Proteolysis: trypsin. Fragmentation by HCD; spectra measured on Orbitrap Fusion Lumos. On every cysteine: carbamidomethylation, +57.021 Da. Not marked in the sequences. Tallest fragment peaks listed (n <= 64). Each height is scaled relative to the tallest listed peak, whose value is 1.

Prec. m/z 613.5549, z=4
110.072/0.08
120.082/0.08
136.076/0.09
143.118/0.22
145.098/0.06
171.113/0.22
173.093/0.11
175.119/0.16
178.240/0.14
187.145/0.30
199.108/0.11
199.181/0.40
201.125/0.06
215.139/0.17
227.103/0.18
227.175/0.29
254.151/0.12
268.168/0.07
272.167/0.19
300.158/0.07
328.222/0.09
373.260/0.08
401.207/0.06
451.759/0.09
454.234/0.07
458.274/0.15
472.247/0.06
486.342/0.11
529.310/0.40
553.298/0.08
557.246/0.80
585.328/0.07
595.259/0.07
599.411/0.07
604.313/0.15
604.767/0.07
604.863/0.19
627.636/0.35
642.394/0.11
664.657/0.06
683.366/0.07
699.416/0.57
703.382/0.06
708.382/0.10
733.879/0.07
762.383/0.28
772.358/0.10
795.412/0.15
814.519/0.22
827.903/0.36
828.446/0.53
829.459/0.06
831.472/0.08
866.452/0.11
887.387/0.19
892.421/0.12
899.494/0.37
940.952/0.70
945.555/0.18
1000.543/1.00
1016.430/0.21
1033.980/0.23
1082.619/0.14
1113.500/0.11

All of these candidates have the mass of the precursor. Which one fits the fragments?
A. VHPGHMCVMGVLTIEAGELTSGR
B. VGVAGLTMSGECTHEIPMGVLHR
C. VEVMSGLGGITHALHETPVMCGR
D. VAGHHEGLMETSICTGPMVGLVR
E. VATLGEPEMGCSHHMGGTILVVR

Answer: E (VATLGEPEMGCSHHMGGTILVVR). How many b and y ions does each candidate match? 1 for A, 1 for B, 2 for C, 3 for D and 14 for E.

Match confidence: 0.99
Fragment matches:
y1: 175.12
y3: 373.26
y4: 486.34
y8: 814.52
y9: 945.56
y10: 1082.62
y13++: 733.88
y14++: 762.38
y15++: 827.90
y16++: 892.42
y17++: 940.95
y17+++: 627.64
y19++: 1033.98
b2: 171.11
b3-H2O: 254.15
b6-H2O: 553.30
a2: 143.12
internal LGE: 300.16
internal TLGE: 401.21
imm H: 110.07
Likely also present: ILTAEGIASVPR, charge 2, m/z 613.86; its peaks: b2 227.18, b3 328.22, y4 458.27, y5 529.31, b6 585.33, y6 642.39, y7 699.42, y9 899.49, y10 1000.54